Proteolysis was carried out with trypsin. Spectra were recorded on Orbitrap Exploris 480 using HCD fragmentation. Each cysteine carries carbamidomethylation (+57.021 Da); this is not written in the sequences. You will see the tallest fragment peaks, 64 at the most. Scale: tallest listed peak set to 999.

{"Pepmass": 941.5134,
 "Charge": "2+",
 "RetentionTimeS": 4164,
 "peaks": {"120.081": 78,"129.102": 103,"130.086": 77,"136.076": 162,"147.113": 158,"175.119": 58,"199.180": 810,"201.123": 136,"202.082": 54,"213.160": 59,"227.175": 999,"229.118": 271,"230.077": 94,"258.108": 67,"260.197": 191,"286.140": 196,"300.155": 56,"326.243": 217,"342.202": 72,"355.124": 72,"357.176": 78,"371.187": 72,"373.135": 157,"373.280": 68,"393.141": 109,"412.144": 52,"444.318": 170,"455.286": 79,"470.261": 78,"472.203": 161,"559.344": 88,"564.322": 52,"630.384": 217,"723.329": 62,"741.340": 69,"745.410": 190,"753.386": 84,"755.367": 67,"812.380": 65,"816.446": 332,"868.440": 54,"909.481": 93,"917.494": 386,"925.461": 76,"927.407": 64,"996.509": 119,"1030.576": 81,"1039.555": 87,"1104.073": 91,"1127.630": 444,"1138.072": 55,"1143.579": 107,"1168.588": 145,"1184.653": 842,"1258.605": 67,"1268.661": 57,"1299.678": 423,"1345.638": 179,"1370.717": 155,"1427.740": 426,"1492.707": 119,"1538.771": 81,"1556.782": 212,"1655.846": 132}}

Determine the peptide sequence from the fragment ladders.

Neutral mass 1881.012 Da (precursor m/z 941.5134, 2+).

y series, read from the C-terminus, starting from water plus a proton (19.018):
y1 147.113: +128.095 = K
y2 260.197: +113.084 = L/I
y3 373.280: +113.083 = L/I
y4 444.318: +71.038 = A
y5 559.344: +115.026 = D
y6 630.384: +71.040 = A
y7 745.410: +115.026 = D
y8 816.446: +71.036 = A
y9 917.494: +101.048 = T
y10 1030.576: +113.082 = L/I
y11 1127.630: +97.054 = P
y12 1184.653: +57.023 = G
y13 1299.678: +115.025 = a mass that would fit D
y14 1370.717: +71.039 = A
y15 1427.740: +57.023 = G
y16 1556.782: +129.042 = E
y17 1655.846: +99.064 = V
Remaining mass between the last y ion and MH+: 226.17 = a mass that would fit L/I + L/I

b series, N-terminal residue first, counted from a proton (1.007):
b2 227.175: +226.168 = a mass that would fit L/I + L/I
b3 326.243: +99.068 = V
b4 455.286: +129.043 = E

Sequence with mass gaps: [gap 226.168]VEGA[gap 115.025]GPLTADADALLK. Read L as L or I.

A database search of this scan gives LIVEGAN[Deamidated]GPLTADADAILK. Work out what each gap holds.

Gap 226.168 -> LI (226.168)
Gap 115.025 -> N[Deamidated] (115.027)
Peptide mass: 1881.010 Da (calculated).

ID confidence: confident
Peak assignments: y1-H2O+ (129.10) | y1-NH3+ (130.09) | y1+ (147.11) | a2+ (199.18) | int VE-CO (201.12) | int IV (213.16) | b2+ (227.18) | int VE (229.12) | int EGA (258.11) | y2+ (260.20) | int VEG (286.14) | int DAI (300.16) | b3+ (326.24) | int IVE (342.20) | int VEGA (357.18) | int EGAN[Deamidated] (373.14) | y3+ (373.28) | y4+ (444.32) | b4+ (455.29) | y5+ (559.34) | y11++ (564.32) | y6+ (630.38) | y7+ (745.41) | y8+ (816.45) | y9+ (917.49) | y10+ (1030.58) | y11+ (1127.63) | y12+ (1184.65) | y13+ (1299.68) | y14+ (1370.72) | y15+ (1427.74) | b16-NH3+ (1492.71) | y16-H2O+ (1538.77) | y16+ (1556.78) | y17+ (1655.85)